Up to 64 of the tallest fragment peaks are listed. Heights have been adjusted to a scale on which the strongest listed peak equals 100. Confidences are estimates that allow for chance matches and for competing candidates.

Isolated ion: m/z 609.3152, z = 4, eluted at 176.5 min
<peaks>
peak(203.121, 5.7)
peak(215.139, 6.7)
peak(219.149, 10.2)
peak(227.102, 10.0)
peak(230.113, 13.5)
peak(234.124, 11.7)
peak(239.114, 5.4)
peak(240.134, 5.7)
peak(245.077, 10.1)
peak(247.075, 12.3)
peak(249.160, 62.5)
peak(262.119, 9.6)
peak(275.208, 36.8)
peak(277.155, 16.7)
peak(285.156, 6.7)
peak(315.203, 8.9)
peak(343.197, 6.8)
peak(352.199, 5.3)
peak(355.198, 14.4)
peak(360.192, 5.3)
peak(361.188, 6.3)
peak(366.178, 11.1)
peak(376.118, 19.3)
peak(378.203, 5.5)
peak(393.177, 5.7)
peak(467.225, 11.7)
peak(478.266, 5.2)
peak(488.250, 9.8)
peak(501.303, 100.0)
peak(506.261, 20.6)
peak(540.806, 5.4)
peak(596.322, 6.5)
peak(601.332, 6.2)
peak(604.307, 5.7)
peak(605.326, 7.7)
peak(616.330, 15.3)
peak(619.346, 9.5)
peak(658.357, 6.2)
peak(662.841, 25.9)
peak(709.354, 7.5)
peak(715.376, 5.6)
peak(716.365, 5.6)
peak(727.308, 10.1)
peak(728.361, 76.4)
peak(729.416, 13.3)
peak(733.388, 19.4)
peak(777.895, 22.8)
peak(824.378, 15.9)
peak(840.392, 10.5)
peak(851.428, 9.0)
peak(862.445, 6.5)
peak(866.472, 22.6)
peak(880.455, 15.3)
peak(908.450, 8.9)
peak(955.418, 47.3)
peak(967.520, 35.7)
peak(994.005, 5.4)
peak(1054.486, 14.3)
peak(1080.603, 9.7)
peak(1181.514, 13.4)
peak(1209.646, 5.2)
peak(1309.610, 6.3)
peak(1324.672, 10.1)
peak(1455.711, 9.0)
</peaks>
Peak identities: 275.208 y2 +KK, 501.303 y4 +PE, 616.330 y5 +D, 729.416 y6 +I, 866.472 y7 +H, 967.520 y8 +T, 1080.603 y9 +I, 540.806 y9^2+, 1209.646 y10 +E, 605.326 y10^2+, 1324.672 y11 +D, 662.841 y11^2+, 1455.711 y12 +M, 728.361 y12^2+, 777.895 y13^2+ +V, 851.428 y14^2+ +F, 908.450 y15^2+ +N, 277.155 b2 +YI, 378.203 b3 +T, 506.261 b5 +AG, 619.346 b6 +I, 733.388 b7 +N, 880.455 b8 +F, 596.322 y10-H2O^2+, 360.192 b3-H2O, 488.250 b5-H2O, 601.332 b6-H2O, 715.376 b7-H2O, 716.365 b7-NH3, 862.445 b8-H2O, 249.160 a2, 478.266 a5, 215.139 internal-IT, 227.102 internal-PE, 230.113 internal-TAG, 234.124 internal-NF-CO, 239.114 internal-TH, 245.077 internal-DE, 247.075 internal-MD, 262.119 internal-NF, 285.156 internal-GIN, 343.197 internal-ITAG, 352.199 internal-ITH, 355.198 internal-PEK, 361.188 internal-NFV, 366.178 internal-HID, 376.118 internal-MDE, 467.225 internal-THID
First choice: YITAGINFVMDEITHIDPEKK, probability 0.99
Mods: none
Monoisotopic mass: 2433.2250 Da
Precursor error: +2.7 ppm
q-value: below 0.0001
Observed mass: 2433.232 Da
Stretches of unproven order: Y1-I2, A4-G5, P18-E19

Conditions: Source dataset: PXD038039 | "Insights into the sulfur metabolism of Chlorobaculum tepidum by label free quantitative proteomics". Species sampled: Chlorobaculum tepidum TLS. Conditions of this sample: material: whole cell lysate; time: 20 hours post incubation. Protease: trypsin. Precursor fragmentation: HCD.